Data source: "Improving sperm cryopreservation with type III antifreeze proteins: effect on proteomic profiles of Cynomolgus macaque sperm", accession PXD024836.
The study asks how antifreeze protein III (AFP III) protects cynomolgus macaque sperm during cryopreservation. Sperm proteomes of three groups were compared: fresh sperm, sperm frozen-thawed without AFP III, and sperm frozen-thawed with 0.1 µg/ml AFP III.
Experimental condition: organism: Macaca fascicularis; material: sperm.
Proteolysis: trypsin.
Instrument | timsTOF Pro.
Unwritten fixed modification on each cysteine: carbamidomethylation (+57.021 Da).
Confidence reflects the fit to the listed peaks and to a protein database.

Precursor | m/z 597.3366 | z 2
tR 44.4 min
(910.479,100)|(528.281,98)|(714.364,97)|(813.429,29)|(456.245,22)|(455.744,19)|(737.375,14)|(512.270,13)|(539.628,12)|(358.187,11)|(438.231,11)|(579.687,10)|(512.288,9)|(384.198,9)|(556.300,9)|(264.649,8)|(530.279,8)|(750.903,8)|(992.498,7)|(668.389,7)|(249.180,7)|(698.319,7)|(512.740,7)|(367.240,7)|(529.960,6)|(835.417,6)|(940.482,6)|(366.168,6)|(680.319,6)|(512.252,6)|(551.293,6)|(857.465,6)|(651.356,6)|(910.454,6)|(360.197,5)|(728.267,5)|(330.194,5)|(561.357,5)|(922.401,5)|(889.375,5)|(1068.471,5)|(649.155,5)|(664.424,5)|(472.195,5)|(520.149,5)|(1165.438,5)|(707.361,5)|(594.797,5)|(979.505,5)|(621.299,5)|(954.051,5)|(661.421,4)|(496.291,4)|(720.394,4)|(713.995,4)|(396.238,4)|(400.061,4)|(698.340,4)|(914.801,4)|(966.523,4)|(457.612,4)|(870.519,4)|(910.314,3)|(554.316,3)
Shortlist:
  VALPVWPAQGR	0.99
Mods: none | Formula: C56H88N16O13 | Calculated mass: 1192.6717 Da | Cleavages seen: 6 of 10 | Measured neutral mass: 1192.659 Da | Order not shown by the fragments: V1-A2, P7-A8, Q9-R11
Assigned peaks:
y5^2+: 264.649
y3: 360.197
y8^2+: 455.744
y8^2+ iso1: 456.245
LPVW internal: 496.291
y9^2+: 512.288
y5: 528.281
PVWPA internal: 551.293
y6: 714.364
y7: 813.429
y8: 910.479